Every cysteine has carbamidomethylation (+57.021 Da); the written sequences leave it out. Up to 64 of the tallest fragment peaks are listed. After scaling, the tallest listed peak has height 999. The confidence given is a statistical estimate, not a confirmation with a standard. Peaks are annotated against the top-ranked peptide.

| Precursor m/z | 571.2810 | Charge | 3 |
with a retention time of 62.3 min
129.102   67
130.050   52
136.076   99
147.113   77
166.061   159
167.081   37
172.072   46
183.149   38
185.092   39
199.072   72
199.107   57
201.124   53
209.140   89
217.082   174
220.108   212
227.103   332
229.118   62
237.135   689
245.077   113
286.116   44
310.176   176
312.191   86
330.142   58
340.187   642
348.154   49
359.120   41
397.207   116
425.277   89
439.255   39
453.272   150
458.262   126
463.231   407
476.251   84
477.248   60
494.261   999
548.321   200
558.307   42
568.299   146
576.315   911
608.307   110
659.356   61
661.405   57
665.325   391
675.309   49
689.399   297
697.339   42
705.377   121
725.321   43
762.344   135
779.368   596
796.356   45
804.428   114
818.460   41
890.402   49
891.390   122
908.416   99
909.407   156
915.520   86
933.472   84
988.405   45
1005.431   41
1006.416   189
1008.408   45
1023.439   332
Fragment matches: 147.113 y1 +K, 310.176 y2 +Y, 397.207 y3 +S, 199.107 y3++, 494.261 y4 +P, 608.307 y5 +N, 665.325 y6 +G, 779.368 y7 +N, 908.416 y8 +E, 1023.439 y9 +N[+0.9840], 237.135 b2 +VH, 463.231 b4 +PE, 576.315 b5 +I, 689.399 b6 +I, 804.428 b7 +N[+0.9840], 933.472 b8 +E, 129.102 y1-H2O, 476.251 y4-H2O, 762.344 y7-NH3, 890.402 y8-H2O, 891.390 y8-NH3, 1005.431 y9-H2O, 1006.416 y9-NH3, 558.307 b5-H2O, 209.140 a2, 548.321 a5, 661.405 a6, 167.081 PS-H2O internal, 172.072 NG internal, 185.092 PS internal, 201.124 IN[+0.9840]-CO internal, 217.082 N[+0.9840]E-CO internal, 227.103 PE internal, 229.118 IN[+0.9840] internal, 245.077 N[+0.9840]E internal, 286.116 NGN internal, 330.142 PSY-H2O internal, 340.187 PEI internal, 348.154 PSY internal, 359.120 N[+0.9840]EN internal, 453.272 PEII internal, 477.248 HPEI internal, 568.299 PEIIN[+0.9840] internal, 697.339 PEIIN[+0.9840]E internal, 136.076 Imm-Y
Potential peptides:
1) VHPEIIN[+0.9840]ENGNPSYK | 99%
Elemental formula: C75H114N20O26; Intensity explained: 85%; Bond coverage: 12 of 14; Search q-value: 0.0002; Source protein: Thioredoxin domain-containing protein 12 (TXNDC12, O95881); Location: 124-138; Taxon: Homo sapiens; Precursor neutral mass: 1710.821 Da

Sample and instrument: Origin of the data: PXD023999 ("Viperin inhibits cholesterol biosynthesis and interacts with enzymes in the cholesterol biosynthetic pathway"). Biological source: Homo sapiens. The study asks how the antiviral protein viperin affects cholesterol biosynthesis and which proteins it binds. FLAG-tagged viperin or empty vector was expressed in HEK293T cells, and anti-FLAG immunoprecipitates were analysed by label-free proteomics in triplicate to define the viperin interactome. The sample: strain: HEK293T; material: cells; genotype: 3x-FLAG empty vector; treatment: anti-FLAG pull-down; extract: anti-FLAG immunoprecipitation. The proteins had been digested by trypsin. Peptides were fragmented with HCD and the spectra were recorded on Orbitrap Fusion.